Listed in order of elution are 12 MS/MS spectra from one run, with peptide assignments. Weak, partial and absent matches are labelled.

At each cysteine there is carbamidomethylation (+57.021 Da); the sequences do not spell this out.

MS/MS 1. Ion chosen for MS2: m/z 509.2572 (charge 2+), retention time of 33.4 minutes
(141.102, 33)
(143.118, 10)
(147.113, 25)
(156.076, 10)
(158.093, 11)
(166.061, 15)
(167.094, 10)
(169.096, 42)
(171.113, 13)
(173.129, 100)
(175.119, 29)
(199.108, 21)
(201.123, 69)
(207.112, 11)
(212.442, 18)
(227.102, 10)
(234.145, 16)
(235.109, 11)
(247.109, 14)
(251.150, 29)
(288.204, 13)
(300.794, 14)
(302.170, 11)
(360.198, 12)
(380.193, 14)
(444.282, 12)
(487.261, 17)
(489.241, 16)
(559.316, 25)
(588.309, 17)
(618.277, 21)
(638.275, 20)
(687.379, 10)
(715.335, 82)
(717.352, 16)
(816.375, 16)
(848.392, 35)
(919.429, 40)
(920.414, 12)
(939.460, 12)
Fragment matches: y1 +R 175.119, y3 +GQ 360.198, y4 +E 489.241, y5 +E 618.277, y6 +P 715.335, y7 +T 816.375, b2 +SL 201.123, b3 +T 302.170, y1-NH3 158.093, a2 173.129, internal TP-CO 171.113, internal TP 199.108, internal PE 227.102
Leading candidate: SLTPEEGQR isolated at M+1
Match probability: 99%
Could also be: n/a
Calculated monoisotopic mass: 1015.4934 Da | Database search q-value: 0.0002 | Stretches of unproven order: S1-L2, G7-Q8

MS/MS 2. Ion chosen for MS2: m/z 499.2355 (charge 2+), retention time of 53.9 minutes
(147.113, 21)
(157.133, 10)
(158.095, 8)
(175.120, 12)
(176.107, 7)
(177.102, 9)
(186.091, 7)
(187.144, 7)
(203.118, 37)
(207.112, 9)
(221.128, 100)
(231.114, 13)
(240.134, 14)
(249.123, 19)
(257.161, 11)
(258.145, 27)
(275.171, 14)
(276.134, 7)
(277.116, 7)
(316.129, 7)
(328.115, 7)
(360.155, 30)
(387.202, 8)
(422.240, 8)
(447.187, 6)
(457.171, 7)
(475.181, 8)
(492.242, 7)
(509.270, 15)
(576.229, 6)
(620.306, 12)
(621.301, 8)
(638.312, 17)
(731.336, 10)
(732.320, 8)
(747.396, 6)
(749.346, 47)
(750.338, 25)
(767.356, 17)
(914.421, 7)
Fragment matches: y1 +K 147.113, y2 +Q 275.171, y3 +F 422.240, y4 +S 509.270, y5 +E 638.312, y6 +E[-18.0106] 749.346, b2 +TF 249.123, b3 +E[-18.0106] 360.155, b5 +ES 576.229, y2-H2O 257.161, y2-NH3 258.145, y4-NH3 492.242, y5-H2O 620.306, y6-H2O 731.336, y6-NH3 732.320, b2-H2O 231.114, a2 221.128, internal FQ 276.134, internal E[-18.0106]ES 328.115, internal FE[-18.0106]ES 475.181
Leading candidate: TFE[-18.0106]ESFQK
Match probability: 75%
Could also be: T[-18.0106]FEESFQK, probability 15%
Too few site-determining ions to place the modification firmly.
Protein match: Carbamoyl-phosphate synthase [ammonia], mitochondrial (Cps1, P07756)

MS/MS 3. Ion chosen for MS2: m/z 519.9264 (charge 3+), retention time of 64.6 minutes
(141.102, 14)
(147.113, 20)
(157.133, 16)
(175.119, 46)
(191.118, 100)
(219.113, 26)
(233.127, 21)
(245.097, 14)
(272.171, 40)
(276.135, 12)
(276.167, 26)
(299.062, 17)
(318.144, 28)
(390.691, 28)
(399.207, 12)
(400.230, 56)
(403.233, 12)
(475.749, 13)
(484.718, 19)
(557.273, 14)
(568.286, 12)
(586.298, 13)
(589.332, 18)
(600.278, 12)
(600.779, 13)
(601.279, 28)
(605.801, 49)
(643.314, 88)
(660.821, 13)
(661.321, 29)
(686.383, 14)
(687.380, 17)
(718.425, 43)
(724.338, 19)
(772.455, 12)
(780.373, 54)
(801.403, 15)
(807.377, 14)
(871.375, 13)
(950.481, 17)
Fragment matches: y1 +R 175.119, y4 +PGA 400.230, y6 +GE 586.298, y7 +G 643.314, y8 +H 780.373, y8++ 390.691, y10 +GL 950.481, y10++ 475.749, y11++ +Y 557.273, y12++ +P 605.801, b2 +AF 219.113, y6-H2O 568.286, y13-H2O++ 660.821, y13-NH3++ 661.321, a2 191.118, internal FQ 276.135, internal PYG 318.144
Leading candidate: AFQPYGLHGGEPGAR isolated at M+1
Match probability: 99%
Could also be: n/a
Calculated monoisotopic mass: 1555.7532 Da | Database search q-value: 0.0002 | Protein match: 5-oxoprolinase (Oplah, P97608) | Stretches of unproven order: A1-F2, G6-L7, G10-E11, P12-A14

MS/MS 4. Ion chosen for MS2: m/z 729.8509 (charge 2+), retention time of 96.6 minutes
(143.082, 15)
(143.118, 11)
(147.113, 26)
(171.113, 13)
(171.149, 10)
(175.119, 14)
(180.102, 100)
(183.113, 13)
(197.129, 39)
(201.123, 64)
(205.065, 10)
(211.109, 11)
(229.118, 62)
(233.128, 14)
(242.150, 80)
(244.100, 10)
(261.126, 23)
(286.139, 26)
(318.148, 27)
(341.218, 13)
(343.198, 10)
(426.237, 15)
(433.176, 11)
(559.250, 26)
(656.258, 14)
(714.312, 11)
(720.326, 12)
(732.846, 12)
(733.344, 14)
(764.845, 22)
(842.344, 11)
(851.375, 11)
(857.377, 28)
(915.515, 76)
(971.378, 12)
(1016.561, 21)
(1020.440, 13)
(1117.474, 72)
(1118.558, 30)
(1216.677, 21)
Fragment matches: y1 +K 147.113, y6 857.377, y7 +Y 1020.440, y8++ +P 559.250, b2 +EV 229.118, b2-H2O 211.109, a2 201.123, internal PYHEEW 842.344
Leading candidate: EVIPYHEEWEK
Match probability: 99%
Could also be: n/a
Calculated monoisotopic mass: 1457.6827 Da | Precursor error: +3.1 ppm | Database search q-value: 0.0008 | Protein match: Long-chain specific acyl-CoA dehydrogenase, mitochondrial (Acadl, P15650) | Stretches of unproven order: E1-V2, H6-E10

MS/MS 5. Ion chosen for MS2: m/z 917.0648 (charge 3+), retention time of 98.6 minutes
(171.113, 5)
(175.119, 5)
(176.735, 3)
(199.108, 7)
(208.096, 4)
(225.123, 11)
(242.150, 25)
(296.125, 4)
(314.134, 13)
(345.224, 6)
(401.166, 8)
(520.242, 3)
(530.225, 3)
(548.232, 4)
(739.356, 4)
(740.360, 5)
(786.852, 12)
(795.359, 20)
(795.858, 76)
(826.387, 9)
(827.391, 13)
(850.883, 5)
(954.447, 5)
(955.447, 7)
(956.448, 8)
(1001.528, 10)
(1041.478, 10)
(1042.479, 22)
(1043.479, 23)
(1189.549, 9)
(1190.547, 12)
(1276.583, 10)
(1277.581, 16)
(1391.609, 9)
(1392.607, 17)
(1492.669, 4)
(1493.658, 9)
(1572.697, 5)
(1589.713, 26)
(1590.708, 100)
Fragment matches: y11 1001.528, y16++ 827.391
Leading candidate: MTEQPM[+15.9949]MCAYCVTEPSAGSDVAGIK
Match probability: 20%
Could also be: MTEQPMM[+15.9949]CAYCVTEPSAGSDVAGIK, probability 20%; M[+15.9949]TEQPMMCAYCVTEPSAGSDVAGIK, probability 5%; something else, probability 55%
Too few site-determining ions to place the modification firmly.

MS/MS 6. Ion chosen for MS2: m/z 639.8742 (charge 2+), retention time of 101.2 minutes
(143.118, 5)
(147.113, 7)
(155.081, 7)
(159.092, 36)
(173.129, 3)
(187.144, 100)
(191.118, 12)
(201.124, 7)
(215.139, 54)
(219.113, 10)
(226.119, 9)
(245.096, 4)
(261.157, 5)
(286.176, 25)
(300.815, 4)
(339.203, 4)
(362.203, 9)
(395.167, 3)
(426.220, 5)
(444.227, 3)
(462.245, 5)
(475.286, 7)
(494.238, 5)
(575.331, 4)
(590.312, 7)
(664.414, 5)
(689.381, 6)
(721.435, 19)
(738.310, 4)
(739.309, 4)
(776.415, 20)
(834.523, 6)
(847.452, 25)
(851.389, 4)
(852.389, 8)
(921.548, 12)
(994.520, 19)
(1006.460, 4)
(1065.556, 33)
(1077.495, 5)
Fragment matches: y1 +K 147.113, y6 664.414, y7 +G 721.435, y8 +I 834.523, y9 +S 921.548, b4 444.227, a2 143.118, imm W 159.092
Leading candidate: LGWSIGPGHLIK isolated at M+1
Match probability: 90%
Could also be: n/a
Calculated monoisotopic mass: 1276.7292 Da | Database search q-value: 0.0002 | Stretches of unproven order: L1-W3, P7-I11

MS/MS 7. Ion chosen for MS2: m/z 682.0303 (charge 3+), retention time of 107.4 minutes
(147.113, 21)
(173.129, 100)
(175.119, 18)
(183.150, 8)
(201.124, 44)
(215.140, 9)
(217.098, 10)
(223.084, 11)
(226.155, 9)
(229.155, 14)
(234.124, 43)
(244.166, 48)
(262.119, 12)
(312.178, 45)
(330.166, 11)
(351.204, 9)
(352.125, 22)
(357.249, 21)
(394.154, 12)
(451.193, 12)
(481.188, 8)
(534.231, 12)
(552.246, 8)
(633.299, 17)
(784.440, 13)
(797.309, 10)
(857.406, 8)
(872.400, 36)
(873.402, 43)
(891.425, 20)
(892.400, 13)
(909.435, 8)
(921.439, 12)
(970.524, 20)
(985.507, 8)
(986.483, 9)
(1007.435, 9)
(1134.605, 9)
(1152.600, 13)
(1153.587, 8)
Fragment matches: y1 +K 147.113, y2 +P 244.166, y10 1152.600, b2 +[+27.9949]-GH 223.084, b3 +E 352.125, b4 +V 451.193, b5 +T 552.246, y2-H2O 226.155, b4-H2O++ 217.098, b5-H2O 534.231, b6-H2O 633.299, internal EVT 330.166
Leading candidate: [+27.9949]-GHEVTVLKPSAYYVLDPK
Match probability: 35%
Could also be: something else, probability 65%

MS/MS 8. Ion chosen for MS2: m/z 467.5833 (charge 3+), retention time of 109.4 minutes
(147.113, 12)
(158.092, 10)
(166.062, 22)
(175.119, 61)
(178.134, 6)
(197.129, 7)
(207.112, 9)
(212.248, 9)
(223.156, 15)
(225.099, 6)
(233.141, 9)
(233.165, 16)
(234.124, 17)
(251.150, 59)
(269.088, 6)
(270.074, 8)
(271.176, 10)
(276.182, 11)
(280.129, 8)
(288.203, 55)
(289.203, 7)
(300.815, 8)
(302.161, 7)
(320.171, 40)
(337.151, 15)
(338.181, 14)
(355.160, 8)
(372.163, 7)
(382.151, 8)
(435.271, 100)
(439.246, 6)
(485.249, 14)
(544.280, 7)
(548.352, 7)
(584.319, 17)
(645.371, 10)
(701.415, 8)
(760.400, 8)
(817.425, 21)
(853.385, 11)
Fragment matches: y1 +R 175.119, y2 +L 288.203, y3 +F 435.271, y4 +I 548.352, y5 +D[-18.0106] 645.371, y6 +D 760.400, y7 +G 817.425, b2 +LH 251.150, b3 +S 338.181, b4 +F 485.249, b5 +V 584.319, b8 +GDD[-18.0106] 853.385, y1-NH3 158.092, y2-NH3 271.176, b2-H2O 233.141, b3-H2O 320.171, b4-H2O++ 234.124, a2 223.156, internal HS 225.099, internal GDD[-18.0106] 270.074
Leading candidate: LHSFVGDD[-18.0106]IFLR
Match probability: 75%
Could also be: LHSFVGD[-18.0106]DIFLR, probability 15%
Too few site-determining ions to place the modification firmly.
Protein match: Glycogen phosphorylase, liver form (Pygl, P09811)

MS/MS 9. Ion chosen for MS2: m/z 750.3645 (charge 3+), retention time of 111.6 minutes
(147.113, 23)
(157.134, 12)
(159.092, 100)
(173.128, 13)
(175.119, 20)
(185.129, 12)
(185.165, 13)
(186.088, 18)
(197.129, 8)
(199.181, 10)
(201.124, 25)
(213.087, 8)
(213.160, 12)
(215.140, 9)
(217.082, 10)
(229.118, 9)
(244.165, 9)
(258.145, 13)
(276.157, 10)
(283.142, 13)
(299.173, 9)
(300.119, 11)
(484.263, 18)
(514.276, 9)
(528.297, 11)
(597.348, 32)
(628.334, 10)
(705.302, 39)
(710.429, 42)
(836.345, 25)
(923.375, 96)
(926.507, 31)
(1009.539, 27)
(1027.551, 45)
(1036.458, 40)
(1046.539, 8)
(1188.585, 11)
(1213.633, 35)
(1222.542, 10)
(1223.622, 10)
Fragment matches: y1 +K 147.113, y2 +E 276.157, y6 705.302, y7 +M 836.345, y8 +S 923.375, y9 +I 1036.458, y10 +W 1222.542, b5 484.263, b6 +L 597.348, b6++ 299.173, b7 +I 710.429, b9 +TD 926.507, b10 +T 1027.551, b10++ 514.276, b11 +W 1213.633, y2-H2O 258.145, b10-H2O 1009.539, internal IS-CO 173.128, internal VL-CO 185.165, internal GQ 186.088, internal IT-H2O 197.129, internal IS 201.124, internal VL 213.160, internal IT 215.140, internal TD 217.082, imm W 159.092
Leading candidate: RGGNVLITDTWISMGQEDEK
Match probability: 99%
Could also be: n/a
Calculated monoisotopic mass: 2248.0794 Da | Precursor error: -3.4 ppm | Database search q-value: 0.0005 | Protein match: Ornithine transcarbamylase, mitochondrial (Otc, P00481) | Stretches of unproven order: R1-V5, T8-D9, G15-D18

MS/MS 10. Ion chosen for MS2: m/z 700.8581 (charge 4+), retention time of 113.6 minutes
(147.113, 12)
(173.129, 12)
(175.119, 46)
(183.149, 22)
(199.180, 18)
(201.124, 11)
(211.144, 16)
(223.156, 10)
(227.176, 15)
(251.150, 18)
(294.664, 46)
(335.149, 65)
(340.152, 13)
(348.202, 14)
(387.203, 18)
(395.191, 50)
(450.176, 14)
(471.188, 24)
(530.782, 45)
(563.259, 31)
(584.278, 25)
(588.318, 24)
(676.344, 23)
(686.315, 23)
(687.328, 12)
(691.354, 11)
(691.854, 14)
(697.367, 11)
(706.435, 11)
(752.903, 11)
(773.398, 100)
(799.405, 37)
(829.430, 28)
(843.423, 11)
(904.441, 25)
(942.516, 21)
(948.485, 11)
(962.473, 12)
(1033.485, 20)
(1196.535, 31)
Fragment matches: y1 +R 175.119, y2 +C 335.149, y3 +D 450.176, y4 +L 563.259, y5 +L 676.344, y6 +P 773.398, y6++ 387.203, y7 +M 904.441, y8 +E 1033.485, y9 +Y 1196.535, b2 +LP 211.144, b3 +H 348.202, b13++ 752.903, b16++ +VYE 948.485, a2 183.149, internal LI-CO 199.180, internal HL-CO 223.156, internal LI 227.176, internal HL 251.150
Leading candidate: LPHLIESHQLQAHVYEMPLLDCR isolated at M+1
Match probability: 99%
Could also be: n/a
Calculated monoisotopic mass: 2798.3996 Da | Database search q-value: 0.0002 | Stretches of unproven order: L1-P2, L4-H13

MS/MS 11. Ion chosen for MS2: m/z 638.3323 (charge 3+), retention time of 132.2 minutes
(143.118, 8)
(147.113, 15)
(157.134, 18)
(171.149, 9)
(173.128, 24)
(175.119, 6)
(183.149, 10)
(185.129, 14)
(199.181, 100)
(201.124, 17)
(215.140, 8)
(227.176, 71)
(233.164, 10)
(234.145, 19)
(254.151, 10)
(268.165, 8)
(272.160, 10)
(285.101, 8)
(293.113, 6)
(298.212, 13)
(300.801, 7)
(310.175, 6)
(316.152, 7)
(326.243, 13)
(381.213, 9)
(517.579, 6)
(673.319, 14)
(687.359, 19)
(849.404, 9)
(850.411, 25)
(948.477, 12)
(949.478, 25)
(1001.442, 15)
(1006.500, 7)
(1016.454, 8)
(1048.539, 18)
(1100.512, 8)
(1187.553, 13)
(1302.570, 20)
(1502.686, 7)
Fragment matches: y1 +K 147.113, y2 +S 234.145, y8 1001.442, y9 +V 1100.512, y10 +S 1187.553, y11 +D 1302.570, y13 +SI 1502.686, b2 +LI 227.176, b3 +A 298.212, a2 199.181, internal IA-CO 157.134, internal LS-CO 173.128, internal IA 185.129, internal LS 201.124, internal ALS-H2O 254.151, internal ALS 272.160, internal SID 316.152
Leading candidate: LIALSIDSVED[-18.0106]HFAWSK
Match probability: 60%
Could also be: LIALSIDSVE[-18.0106]DHFAWSK, probability 20%; something else, probability 20%
Too few site-determining ions to place the modification firmly.
Protein match: Peroxiredoxin-6 (Prdx6, O35244)

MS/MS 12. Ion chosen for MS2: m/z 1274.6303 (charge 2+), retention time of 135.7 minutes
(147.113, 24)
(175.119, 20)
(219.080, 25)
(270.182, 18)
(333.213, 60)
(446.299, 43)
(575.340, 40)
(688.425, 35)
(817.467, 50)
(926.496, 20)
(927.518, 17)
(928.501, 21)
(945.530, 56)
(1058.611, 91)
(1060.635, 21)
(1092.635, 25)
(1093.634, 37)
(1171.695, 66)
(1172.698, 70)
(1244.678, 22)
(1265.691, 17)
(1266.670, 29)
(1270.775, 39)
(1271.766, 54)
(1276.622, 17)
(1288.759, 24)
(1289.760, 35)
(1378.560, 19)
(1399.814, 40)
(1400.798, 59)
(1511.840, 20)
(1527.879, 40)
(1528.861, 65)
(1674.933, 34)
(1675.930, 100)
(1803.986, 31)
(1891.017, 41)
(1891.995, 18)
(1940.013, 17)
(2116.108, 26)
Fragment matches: y1 +K 147.113, y3 +SV 333.213, y4 +L 446.299, y5 +E 575.340, y6 +L 688.425, y7 +E 817.467, y8 +Q 945.530, y9 +L 1058.611, y10 +I 1171.695, y11 +V 1270.775, y12 +E 1399.814, y13 +Q 1527.879, y14 +F 1674.933, b2 +AM[+15.9949] 219.080, y8-H2O 927.518, y8-NH3 928.501, y10 13C 1172.698
Leading candidate: AM[+15.9949]SQD[-18.0106]GASQFQEVILQELELSVK
Match probability: 45%
Could also be: AM[+15.9949]SQDGAS[-18.0106]QFQEVILQELELSVK, probability 20%; AM[+15.9949]S[-18.0106]QDGASQFQEVILQELELSVK, probability 20%; something else, probability 15%
Too few site-determining ions to place the modification firmly.
Protein match: UTP--glucose-1-phosphate uridylyltransferase (Ugp2, A0A9K3Y8H8)

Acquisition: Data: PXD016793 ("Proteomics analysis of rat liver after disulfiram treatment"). The sample is from Rattus norvegicus. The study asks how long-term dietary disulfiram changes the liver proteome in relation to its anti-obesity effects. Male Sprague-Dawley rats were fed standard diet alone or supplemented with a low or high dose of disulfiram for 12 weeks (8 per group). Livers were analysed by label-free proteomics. The sample: strain: Sprague-Dawley; material: liver; treatment: disulfiram; dose: 100 mg/kg body weight; medium: standard diet; time: 12 weeks. Proteins were subjected to digestion with trypsin. Instrument: Q Exactive; fragmentation: HCD.